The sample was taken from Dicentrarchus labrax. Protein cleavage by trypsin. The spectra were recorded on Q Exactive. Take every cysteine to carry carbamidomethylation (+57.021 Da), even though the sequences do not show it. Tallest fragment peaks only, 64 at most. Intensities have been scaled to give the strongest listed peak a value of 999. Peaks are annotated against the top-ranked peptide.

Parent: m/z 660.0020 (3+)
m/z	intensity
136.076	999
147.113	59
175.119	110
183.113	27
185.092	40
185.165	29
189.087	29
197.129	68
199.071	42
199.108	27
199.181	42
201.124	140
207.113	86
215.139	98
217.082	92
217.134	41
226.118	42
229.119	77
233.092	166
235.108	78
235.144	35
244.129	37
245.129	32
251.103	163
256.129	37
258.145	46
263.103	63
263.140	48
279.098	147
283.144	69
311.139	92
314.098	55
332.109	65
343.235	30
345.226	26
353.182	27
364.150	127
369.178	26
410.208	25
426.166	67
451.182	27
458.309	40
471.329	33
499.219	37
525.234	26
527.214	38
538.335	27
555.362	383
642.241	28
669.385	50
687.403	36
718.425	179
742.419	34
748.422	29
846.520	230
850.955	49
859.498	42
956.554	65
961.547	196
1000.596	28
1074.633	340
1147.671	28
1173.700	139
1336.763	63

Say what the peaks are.
imm Y = 136.08, y1+ = 175.12, internal DT-CO = 189.09, internal DT-H2O = 199.07, internal LD-CO = 201.12, internal DT = 217.08, internal LD = 229.12, internal DF-CO = 235.11, internal YV-CO = 235.14, internal DK = 244.13, a2+ = 251.10, internal DF = 263.10, internal YV = 263.14, b2+ = 279.10, internal FY-CO = 283.14, internal FY = 311.14, internal DTD-H2O = 314.10, internal DTD = 332.11, y3+ = 345.23, internal TDF = 364.15, internal FYV = 410.21, internal DFY = 426.17, y4+ = 458.31, internal DFYV = 525.23, internal TDFY = 527.21, y5-NH3+ = 538.34, y5+ = 555.36, b5+ = 642.24, y6+ = 718.43, y12++ = 742.42, y7+ = 846.52, y8+ = 961.55, y9+ = 1074.63, y10+ = 1173.70, y11+ = 1336.76

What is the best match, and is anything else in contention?
1. YDTDFYVLDKYPLAVR, probability 99%